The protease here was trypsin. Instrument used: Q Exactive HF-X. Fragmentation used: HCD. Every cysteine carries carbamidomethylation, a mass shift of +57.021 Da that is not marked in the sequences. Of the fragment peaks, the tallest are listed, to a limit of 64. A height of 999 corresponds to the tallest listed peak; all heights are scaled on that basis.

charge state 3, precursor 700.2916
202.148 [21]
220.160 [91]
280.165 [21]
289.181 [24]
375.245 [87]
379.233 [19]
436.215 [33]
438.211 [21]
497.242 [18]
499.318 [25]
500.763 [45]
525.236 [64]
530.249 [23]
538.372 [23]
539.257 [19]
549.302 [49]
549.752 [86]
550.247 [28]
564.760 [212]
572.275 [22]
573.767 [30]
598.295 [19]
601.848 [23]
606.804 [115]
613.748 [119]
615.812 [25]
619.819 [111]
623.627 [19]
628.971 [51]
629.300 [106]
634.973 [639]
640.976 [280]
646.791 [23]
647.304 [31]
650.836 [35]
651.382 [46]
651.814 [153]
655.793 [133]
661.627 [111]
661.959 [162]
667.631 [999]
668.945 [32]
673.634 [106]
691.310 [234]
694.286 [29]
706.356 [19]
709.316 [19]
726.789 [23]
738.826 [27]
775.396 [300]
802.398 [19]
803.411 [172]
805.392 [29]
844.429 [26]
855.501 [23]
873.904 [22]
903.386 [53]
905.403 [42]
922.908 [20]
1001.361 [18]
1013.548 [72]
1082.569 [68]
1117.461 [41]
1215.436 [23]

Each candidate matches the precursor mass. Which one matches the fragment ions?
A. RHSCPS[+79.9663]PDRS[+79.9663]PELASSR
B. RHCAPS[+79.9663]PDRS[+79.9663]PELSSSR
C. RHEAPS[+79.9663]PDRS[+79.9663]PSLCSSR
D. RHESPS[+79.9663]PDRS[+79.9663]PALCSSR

B, sequence RHCAPS[+79.9663]PDRS[+79.9663]PELSSSR. Matching the b and y ions to the spectrum gives 0 for A, 7 for B, 1 for C and 0 for D.

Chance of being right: 99%
Fragment matches:
- 436.215: y4
- 497.242: a4
- 500.763: y9-98^2
- 525.236: b4
- 530.249: b9-98^2
- 549.302: y5
- 549.752: y9^2
- 606.804: y11-98^2
- 613.748: b10-98^2
- 646.791: y11-18^2
- 655.793: y11^2
- 667.631: p-98^3
- 691.310: b6-98
- 694.286: p-18^3
- 738.826: y13-98^2
- 775.396: y7
- 903.386: b8-98
- 1001.361: b8